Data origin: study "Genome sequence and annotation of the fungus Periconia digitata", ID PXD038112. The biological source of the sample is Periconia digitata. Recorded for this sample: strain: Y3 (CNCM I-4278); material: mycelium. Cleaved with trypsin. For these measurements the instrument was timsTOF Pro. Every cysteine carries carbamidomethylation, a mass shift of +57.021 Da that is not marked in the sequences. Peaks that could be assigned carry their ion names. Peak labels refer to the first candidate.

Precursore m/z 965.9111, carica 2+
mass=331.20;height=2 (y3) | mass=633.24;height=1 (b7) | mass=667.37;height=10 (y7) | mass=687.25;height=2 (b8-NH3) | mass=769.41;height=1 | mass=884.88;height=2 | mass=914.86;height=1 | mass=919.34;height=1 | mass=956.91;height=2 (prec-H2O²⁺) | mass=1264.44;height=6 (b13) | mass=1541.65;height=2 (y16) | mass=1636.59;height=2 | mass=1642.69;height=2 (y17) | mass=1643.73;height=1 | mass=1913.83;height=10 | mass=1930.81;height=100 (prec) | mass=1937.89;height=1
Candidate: SSNTGADADDDNTPPAASPK
Reliability: 90%
Not ruled out: none close
Modified residues: none
Calculated mass: 1929.8188 Da
Intensity explained: 86%
Bonds covered: 5 of 19
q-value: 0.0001